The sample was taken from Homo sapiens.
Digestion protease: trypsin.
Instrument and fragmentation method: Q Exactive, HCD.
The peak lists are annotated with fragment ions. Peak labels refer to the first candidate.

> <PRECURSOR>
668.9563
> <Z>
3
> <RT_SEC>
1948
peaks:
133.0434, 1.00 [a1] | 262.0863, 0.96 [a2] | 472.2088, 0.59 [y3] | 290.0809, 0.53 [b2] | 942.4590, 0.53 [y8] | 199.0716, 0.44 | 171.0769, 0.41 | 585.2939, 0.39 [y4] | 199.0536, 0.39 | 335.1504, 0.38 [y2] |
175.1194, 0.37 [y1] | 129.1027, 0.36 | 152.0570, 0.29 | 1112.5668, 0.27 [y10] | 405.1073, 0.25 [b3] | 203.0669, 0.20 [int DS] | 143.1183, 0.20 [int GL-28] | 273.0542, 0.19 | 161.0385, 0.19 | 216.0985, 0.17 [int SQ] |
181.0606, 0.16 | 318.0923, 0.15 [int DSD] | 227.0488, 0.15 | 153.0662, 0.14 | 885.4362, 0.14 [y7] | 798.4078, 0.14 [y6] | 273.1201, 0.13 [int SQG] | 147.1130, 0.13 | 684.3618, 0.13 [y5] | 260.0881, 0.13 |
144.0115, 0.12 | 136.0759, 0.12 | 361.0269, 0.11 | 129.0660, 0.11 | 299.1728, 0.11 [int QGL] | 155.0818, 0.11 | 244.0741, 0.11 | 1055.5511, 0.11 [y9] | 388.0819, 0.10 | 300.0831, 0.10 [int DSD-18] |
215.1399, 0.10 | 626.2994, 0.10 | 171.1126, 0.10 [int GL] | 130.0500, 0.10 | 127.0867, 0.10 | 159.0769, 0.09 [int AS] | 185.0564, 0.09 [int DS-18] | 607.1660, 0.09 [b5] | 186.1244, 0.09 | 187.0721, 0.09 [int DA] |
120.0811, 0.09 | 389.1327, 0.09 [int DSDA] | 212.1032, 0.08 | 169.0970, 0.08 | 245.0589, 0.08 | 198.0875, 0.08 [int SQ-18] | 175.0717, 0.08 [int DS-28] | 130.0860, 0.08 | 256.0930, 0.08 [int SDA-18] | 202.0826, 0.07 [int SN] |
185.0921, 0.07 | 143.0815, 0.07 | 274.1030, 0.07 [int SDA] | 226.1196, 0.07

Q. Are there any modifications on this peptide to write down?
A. Yes. Modification entry: carbamidomethylation on C1 and carbamidomethylation on C17.

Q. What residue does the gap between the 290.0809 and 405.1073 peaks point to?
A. A residue mass of 115.0269, that of aspartate (D), matches the observed gap of 115.0264.

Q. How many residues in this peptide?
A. Length: 18 residues.

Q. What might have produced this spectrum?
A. C[Carbamidomethyl]EDSDASQGLGSNVIHC[Carbamidomethyl]R
Confidence in the match: 0.99

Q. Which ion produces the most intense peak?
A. That peak, m/z 133.0434, is a1: the first residue (C), charge 1+, minus CO.